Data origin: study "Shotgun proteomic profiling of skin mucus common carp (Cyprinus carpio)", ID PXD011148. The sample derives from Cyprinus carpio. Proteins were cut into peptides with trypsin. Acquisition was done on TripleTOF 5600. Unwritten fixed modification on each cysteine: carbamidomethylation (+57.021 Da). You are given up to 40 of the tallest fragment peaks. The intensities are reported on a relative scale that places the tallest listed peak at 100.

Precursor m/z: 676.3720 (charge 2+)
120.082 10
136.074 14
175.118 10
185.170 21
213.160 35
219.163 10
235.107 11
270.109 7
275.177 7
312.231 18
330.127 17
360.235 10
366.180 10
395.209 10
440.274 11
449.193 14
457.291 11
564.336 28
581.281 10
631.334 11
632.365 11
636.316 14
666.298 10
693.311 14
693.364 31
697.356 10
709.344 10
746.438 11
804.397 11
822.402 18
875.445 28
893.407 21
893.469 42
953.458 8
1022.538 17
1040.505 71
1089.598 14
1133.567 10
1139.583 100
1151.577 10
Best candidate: IVVFAEEGFKGR (0.99)
Theoretical neutral mass: 1350.7296 Da; Precursor mass error: -0.1 ppm; Explained intensity: 53%; Cleavages seen: 7 of 11; Measured neutral mass: 1350.729 Da; Order not fixed by the main ion series: I1-V2, F4-A5, G8-F9, K10-G11
Identified fragments:
- 120.082: Imm-F
- 175.118: y1+
- 213.160: b2+
- 312.231: b3+
- 330.127: AEE internal
- 360.235: y3+
- 564.336: y5+
- 693.364: y6+
- 804.397: y7-H2O+
- 822.402: y7+
- 875.445: y8-H2O+
- 1040.505: y9+
- 1139.583: y10+